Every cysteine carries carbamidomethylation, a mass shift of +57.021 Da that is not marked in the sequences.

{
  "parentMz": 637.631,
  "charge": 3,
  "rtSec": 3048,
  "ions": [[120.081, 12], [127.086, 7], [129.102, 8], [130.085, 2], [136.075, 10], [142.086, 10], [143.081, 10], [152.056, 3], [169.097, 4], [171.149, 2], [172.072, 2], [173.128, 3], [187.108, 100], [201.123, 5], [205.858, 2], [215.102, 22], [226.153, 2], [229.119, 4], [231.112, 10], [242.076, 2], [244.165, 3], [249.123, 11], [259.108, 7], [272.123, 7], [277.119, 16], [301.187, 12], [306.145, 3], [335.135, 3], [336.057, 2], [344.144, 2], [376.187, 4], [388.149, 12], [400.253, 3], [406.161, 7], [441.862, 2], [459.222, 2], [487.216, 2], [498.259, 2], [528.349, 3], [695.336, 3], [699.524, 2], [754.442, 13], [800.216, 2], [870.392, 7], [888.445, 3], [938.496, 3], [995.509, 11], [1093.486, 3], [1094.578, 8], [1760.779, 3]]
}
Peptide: DVEFEVVGDS(ph)PEKVGPK
Confidence: 99%
Mods: phosphorylation on S10
Calculated mass: 1909.8710 Da
Backbone bonds with an ion: 8 of 16
Observed mass: 1909.871 Da
Residues whose order the peaks leave open: D1-V2, F4-V7, G8-S10, P11-E12, P16-K17
Identified fragments:
120.081  imm. F
129.102  y1-H2O
130.085  y1-NH3
187.108  a2
201.123  int VE-CO
215.102  b2
226.153  y2-H2O
229.119  int VE
244.165  y2
249.123  int EF-CO
259.108  int EF-H2O
272.123  int VGD
277.119  int EF
301.187  y3
344.144  b3
376.187  int VEF
388.149  int EFE-H2O
400.253  y4
406.161  int EFE
498.259  y10-H3PO4++
528.349  y5
754.442  y7
938.496  y9-H3PO4
995.509  y10-H3PO4
1093.486  y10
1094.578  y11-H3PO4

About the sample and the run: Sample from Mus musculus. The peptides come from proteins digested with trypsin. Source instrument: Q Exactive.